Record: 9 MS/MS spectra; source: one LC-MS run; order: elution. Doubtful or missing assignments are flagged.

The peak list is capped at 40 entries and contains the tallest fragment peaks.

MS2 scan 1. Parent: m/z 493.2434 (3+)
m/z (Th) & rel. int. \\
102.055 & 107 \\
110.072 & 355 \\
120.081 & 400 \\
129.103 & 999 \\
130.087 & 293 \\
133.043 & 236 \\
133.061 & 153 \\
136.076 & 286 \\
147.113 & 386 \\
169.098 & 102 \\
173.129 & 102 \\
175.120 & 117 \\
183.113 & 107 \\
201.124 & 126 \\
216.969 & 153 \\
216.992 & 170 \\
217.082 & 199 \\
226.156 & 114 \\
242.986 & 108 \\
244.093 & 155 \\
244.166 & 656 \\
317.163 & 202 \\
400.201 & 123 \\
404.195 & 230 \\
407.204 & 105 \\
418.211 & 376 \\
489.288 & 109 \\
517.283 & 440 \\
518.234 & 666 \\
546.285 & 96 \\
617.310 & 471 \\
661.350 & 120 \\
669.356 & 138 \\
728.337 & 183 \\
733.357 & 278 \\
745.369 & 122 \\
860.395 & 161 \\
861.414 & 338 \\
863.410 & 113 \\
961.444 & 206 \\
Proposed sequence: (+57.02)-KMTVTDQVNC(+57.02)PK - 55%; or K(+57.02)MTVTDQVNC(+57.02)PK - 15%; or anything else - 30%
Peak annotations, taking the likeliest candidate: 129.103 (y1-H2O+) | 518.234 (y4+) | 244.166 (y2+) | 617.310 (y5+) | 517.283 (b4+) | 147.113 (y1+) | 418.211 (b3+) | 861.414 (b7+) | 130.087 (y1-NH3+) | 733.357 (b6+) | 133.043 (immonium C(cam)) | 404.195 (y3+) | 961.444 (y8+) | 317.163 (b2+) | 217.082 (TD internal) | 728.337 (y6-NH3+) | 860.395 (y7+) | 244.093 (DQ internal) | 201.124 (TV internal) | 400.201 (b3-H2O+) | 745.369 (y6+) | 226.156 (y2-H2O+) | 489.288 (a4+) | 183.113 (TV-H2O internal) | 173.129 (TV-CO internal)

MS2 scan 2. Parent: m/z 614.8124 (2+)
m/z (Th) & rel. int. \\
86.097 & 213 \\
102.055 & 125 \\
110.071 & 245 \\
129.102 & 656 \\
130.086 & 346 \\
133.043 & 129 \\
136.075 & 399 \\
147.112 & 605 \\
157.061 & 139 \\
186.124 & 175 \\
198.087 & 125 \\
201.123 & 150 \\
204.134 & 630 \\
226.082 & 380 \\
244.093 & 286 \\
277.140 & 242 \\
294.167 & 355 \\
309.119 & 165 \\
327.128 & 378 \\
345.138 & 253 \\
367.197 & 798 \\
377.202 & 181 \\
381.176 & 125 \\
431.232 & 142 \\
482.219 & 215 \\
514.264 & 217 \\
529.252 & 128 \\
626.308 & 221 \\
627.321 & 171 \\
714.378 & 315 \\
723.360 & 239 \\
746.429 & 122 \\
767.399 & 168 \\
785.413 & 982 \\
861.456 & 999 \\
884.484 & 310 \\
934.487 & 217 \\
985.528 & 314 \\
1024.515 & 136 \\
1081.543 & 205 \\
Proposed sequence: (+42.01)-SNTVASLHTEK - 90%
Peak annotations: 785.413 (y7+) | 129.102 (y1-H2O+) | 147.112 (y1+) | 226.082 (b2-H2O+) | 327.128 (b3-H2O+) | 130.086 (y1-NH3+) | 714.378 (y6+) | 985.528 (y9+) | 884.484 (y8+) | 244.093 (b2+) | 345.138 (b3+) | 110.071 (immonium H) | 514.264 (y4+) | 86.097 (immonium L/I) | 377.202 (y3+) | 767.399 (y7-H2O+) | 201.123 (TV internal) | 102.055 (a1+)

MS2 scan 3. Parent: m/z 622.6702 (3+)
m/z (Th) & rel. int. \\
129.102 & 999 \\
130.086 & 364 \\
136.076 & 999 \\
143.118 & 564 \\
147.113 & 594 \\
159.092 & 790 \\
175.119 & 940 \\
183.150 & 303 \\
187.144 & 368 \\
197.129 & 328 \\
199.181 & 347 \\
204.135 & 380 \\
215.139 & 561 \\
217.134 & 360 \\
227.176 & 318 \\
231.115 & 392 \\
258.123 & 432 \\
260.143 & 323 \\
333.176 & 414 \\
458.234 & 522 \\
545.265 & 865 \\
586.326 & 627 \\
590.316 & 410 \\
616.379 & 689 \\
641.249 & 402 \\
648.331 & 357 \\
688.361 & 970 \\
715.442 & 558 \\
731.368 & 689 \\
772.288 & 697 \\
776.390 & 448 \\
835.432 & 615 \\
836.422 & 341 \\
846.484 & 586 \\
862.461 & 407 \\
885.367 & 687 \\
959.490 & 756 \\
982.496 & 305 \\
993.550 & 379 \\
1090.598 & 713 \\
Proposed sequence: ARPH(+57.02)AWPFMVSLQLR - 60%; or (+57.02)-ARPHAWPFMVSLQLR - 10%; or anything else - 30%
Peak annotations, taking the likeliest candidate: 175.119 (y1+) | 159.092 (immonium W) | 1090.598 (y9+) | 616.379 (y5+) | 846.484 (y7+) | 715.442 (y6+) | 776.390 (b6+) | 590.316 (b5+) | 993.550 (y8+) | 260.143 (b4++)

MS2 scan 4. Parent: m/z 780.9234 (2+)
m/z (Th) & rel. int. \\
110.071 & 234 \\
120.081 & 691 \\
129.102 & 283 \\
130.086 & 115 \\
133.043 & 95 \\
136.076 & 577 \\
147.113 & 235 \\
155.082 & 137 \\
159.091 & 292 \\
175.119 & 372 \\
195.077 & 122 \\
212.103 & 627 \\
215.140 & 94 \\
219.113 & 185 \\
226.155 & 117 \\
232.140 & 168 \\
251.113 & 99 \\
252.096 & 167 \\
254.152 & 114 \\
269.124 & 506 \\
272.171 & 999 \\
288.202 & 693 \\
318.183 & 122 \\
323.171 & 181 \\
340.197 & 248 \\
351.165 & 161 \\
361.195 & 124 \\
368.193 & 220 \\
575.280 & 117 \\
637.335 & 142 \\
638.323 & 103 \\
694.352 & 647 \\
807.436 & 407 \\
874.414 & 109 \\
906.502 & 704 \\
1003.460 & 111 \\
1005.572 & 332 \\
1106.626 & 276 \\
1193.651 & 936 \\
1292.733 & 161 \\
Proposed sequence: NPGVSTVVLGAYDLR - 99%
Peak annotations: 1193.651 (y11+) | 906.502 (y8+) | 288.202 (y2+) | 694.352 (y6+) | 212.103 (b2+) | 136.076 (immonium Y) | 269.124 (b3+) | 807.436 (y7+) | 175.119 (y1+) | 1005.572 (y9+) | 1106.626 (y10+) | 340.197 (a4+) | 368.193 (b4+) | 252.096 (b3-NH3+) | 351.165 (b4-NH3+) | 637.335 (y5+) | 155.082 (PG internal) | 195.077 (b2-NH3+) | 254.152 (PGV internal) | 251.113 (b3-H2O+)

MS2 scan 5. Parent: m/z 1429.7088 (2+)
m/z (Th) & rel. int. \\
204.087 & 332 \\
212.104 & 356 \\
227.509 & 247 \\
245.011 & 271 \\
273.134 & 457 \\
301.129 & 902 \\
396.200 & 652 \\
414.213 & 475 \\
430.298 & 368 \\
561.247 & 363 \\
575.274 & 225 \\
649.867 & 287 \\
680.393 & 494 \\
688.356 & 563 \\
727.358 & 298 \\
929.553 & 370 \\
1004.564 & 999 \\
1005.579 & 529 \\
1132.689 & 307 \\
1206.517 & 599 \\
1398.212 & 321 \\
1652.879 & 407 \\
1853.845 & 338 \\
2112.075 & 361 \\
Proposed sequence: HYLM(+15.99)WGLSSDFWGEKPNLSYIIGK selected as M+1 - 85%; or anything else - 15%
Peak annotations: 1004.564 (y9+) | 301.129 (b2+) | 396.200 (b3-H2O+) | 1206.517 (b10+) | 680.393 (y6+) | 414.213 (b3+) | 273.134 (a2+) | 430.298 (y4+) | 561.247 (b4+) | 212.104 (PN internal) | 1853.845 (b15+) | 1132.689 (y10+)

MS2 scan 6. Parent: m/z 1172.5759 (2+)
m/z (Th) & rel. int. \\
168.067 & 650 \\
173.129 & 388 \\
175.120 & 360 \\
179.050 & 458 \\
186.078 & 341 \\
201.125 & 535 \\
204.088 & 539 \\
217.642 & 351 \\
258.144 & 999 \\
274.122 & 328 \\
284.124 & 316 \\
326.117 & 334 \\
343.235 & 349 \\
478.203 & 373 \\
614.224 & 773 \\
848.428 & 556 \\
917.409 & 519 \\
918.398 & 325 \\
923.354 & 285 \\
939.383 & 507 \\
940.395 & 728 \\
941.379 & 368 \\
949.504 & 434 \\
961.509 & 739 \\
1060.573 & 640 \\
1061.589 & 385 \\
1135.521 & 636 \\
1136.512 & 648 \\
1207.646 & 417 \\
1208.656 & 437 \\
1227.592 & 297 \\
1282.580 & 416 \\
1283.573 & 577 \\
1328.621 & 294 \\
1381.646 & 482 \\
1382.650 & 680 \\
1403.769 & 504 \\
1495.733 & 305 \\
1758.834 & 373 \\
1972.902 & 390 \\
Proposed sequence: GKSDEAPPEHSFVLKEPEMSK selected as M+2 - 60%; or anything else - 40%
Peak annotations: 961.509 (y8+) | 1382.650 (b13+ isotope) | 1060.573 (y9+) | 1283.573 (b12+ isotope) | 848.428 (y7+) | 1381.646 (b13+) | 1208.656 (y10+ isotope) | 1207.646 (y10+) | 1282.580 (b12+)

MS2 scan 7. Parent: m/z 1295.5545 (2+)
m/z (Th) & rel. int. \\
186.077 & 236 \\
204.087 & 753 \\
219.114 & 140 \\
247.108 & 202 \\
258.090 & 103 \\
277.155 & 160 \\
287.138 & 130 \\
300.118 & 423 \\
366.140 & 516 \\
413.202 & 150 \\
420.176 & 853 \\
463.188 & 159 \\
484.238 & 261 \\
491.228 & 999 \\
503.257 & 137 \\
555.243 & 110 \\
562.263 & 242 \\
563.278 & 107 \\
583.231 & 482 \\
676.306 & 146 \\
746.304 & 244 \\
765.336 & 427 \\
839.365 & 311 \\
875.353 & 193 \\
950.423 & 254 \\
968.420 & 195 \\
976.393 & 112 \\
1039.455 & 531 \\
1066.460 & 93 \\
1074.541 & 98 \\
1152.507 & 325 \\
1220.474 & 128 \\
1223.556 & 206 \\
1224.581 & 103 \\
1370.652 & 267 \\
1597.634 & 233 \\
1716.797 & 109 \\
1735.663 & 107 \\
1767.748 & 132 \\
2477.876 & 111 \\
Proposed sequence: (+42.01)-VYDYYETDEFAIAEYNAPC(+57.02)SK - 90%
Peak annotations: 491.228 (y4+) | 420.176 (b3+) | 1039.455 (y9+) | 583.231 (b4+) | 839.365 (y7+) | 1370.652 (y12+) | 746.304 (b5+) | 562.263 (y5+) | 1223.556 (y11+) | 968.420 (y8+) | 875.353 (b6+) | 277.155 (a2+) | 676.306 (y6+) | 219.114 (FA internal) | 287.138 (b2-H2O+) | 1220.474 (b9+) | 976.393 (b7+) | 555.243 (a4+) | 258.090 (PC(+57.02) internal)

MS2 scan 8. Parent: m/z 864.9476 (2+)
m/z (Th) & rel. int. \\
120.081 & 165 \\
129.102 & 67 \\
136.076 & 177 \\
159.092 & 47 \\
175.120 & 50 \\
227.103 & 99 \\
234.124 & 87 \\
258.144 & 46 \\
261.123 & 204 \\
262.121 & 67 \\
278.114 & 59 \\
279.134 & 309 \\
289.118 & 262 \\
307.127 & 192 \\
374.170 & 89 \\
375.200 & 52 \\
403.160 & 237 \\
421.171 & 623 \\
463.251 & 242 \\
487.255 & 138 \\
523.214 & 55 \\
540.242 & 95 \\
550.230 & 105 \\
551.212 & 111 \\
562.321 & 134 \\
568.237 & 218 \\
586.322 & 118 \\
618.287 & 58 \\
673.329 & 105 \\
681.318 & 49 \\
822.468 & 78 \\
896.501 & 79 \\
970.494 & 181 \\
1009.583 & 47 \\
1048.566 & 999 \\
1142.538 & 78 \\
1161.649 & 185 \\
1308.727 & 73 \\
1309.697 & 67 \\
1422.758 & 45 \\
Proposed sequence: (+42.01)-TYNFLPEFLVSTQK - 65%; or anything else - 35%
Peak annotations: 1048.566 (y9+) | 421.171 (b3+) | 279.134 (a2+) | 289.118 (b2-H2O+) | 463.251 (y4+) | 403.160 (b3-H2O+) | 568.237 (b4+) | 307.127 (b2+) | 1161.649 (y10+) | 136.076 (immonium Y) | 120.081 (immonium F) | 487.255 (FLPE internal) | 562.321 (y5+) | 586.322 (PEFLV internal) | 551.212 (b4-NH3+) | 550.230 (b4-H2O+) | 227.103 (PE internal) | 540.242 (a4+) | 374.170 (PEF internal) | 822.468 (y7+) | 1308.727 (y11+) | 129.102 (y1-H2O+) | 278.114 (YN internal) | 375.200 (NFL internal) | 681.318 (b5+) | 258.144 (y2-NH3+) | 1422.758 (y12+)

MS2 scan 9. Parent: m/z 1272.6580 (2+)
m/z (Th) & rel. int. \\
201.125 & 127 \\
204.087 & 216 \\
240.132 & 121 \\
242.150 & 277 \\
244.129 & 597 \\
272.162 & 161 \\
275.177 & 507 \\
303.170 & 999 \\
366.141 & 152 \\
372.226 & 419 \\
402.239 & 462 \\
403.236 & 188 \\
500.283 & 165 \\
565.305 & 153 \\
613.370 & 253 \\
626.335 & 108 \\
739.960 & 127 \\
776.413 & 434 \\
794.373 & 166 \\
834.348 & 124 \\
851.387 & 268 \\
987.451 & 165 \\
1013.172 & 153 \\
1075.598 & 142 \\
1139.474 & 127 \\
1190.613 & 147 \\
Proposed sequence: (+26.02)-LYVYNDGYLLNYDLSVLQKPQ - 40%; or anything else - 60%
Peak annotations: 303.170 (b2+) | 244.129 (y2+) | 275.177 (a2+) | 402.239 (b3+) | 372.226 (y3+) | 242.150 (LQ internal) | 851.387 (b7+) | 613.370 (y5+) | 794.373 (b6+) | 500.283 (y4+) | 565.305 (b4+) | 1190.613 (b20-H2O++) | 201.125 (LS internal)

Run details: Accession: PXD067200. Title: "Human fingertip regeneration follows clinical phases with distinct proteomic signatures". The sample was obtained from Homo sapiens. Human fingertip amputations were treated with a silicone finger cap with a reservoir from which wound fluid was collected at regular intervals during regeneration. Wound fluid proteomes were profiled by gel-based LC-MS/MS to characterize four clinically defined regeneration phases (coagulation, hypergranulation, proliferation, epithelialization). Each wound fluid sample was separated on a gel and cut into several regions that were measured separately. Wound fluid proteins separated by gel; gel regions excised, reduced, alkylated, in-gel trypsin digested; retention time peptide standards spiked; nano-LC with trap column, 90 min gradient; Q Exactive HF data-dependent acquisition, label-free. Protease used: trypsin. Tandem mass spectra were obtained on Q Exactive HF.